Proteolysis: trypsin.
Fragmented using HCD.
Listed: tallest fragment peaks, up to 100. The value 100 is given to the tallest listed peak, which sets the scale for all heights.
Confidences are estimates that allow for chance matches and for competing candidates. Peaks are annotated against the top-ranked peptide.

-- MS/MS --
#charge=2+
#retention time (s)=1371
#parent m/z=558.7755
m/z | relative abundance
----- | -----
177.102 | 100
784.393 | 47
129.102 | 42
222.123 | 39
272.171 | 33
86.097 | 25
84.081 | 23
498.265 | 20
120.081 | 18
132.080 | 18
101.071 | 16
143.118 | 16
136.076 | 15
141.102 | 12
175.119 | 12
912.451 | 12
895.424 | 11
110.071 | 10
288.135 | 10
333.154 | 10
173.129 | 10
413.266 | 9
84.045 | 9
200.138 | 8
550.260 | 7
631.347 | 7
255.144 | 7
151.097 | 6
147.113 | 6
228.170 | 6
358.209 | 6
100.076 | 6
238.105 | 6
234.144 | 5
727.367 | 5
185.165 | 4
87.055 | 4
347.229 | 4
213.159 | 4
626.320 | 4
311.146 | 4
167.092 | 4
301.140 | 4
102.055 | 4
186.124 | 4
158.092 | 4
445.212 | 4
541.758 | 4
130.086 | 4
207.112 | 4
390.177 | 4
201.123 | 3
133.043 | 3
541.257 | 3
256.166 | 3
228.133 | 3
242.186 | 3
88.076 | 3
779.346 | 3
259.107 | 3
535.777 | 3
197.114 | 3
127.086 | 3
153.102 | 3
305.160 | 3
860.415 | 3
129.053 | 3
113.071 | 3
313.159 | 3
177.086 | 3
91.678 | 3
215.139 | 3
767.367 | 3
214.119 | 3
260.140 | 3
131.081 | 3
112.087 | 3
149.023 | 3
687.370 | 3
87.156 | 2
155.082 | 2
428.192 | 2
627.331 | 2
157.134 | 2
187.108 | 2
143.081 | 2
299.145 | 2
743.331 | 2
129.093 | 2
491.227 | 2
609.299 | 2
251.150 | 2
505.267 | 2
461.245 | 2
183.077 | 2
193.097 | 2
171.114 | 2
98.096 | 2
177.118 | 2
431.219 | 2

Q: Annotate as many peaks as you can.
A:
| m/z | ion |
|---|---|
| 175.12 | y1 |
| 272.17 | y2 |
| 498.27 | y4 |
| 626.32 | y5 |
| 727.37 | y6 |
| 784.39 | y7 |
| 912.45 | y8 |
| 333.15 | b2 |
| 390.18 | b3 |
| 491.23 | b4 |
| 158.09 | y1-NH3 |
| 255.14 | y2-NH3 |
| 609.30 | y5-NH3 |
| 767.37 | y7-NH3 |
| 895.42 | y8-NH3 |
| 177.10 | a1 |
| 305.16 | a2 |
| 550.26 | prec-NH3 2+ |
| 84.05 | imm(E-H2O) |
| 101.07 | imm(Q) |
| 102.06 | imm(E) |
| 112.09 | imm(R-NH3) |
| 120.08 | imm(F) |

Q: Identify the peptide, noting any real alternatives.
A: (+57.02)-FQGTQPEPR [90%]